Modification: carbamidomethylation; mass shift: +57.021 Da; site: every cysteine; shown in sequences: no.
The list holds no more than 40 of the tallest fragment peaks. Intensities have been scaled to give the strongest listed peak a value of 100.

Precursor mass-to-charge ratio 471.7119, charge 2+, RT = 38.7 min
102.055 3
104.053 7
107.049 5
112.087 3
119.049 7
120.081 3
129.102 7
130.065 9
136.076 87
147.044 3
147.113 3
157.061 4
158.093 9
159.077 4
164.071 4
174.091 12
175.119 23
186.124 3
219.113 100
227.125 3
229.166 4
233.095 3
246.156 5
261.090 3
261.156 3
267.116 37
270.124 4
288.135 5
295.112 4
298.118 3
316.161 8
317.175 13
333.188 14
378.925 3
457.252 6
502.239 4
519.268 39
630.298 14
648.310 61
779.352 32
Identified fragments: 175.119: y1, 246.156: y2, 333.188: y3, 519.268: y4, 648.310: y5, 779.352: y6, 295.112: b2, 158.093: y1-NH3, 316.161: y3-NH3, 502.239: y4-NH3, 630.298: y5-H2O, 267.116: a2, 159.077: internal SA, 233.095: internal ME-CO, 261.090: internal ME, 102.055: Imm-E, 104.053: Imm-M, 112.087: Imm-R-NH3, 136.076: Imm-Y
First choice: YMEWSAR
Est. probability: 99%
Theoretical neutral mass: 941.4065 Da
Precursor mass error: +2.9 ppm
Bonds covered: 6 of 6
From protein: 5'-nucleotidase, C-terminal domain protein (Modular protein) (FUT82_02800, A0A0B7GW18)
Position in protein: 459-465
Precursor neutral mass: 941.409 Da
Order not fixed by the main ion series: none

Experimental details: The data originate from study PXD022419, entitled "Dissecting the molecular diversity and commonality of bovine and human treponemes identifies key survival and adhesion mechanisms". Sample conditions: material: cell pellet. The proteins were cleaved with trypsin. MS used: Q Exactive.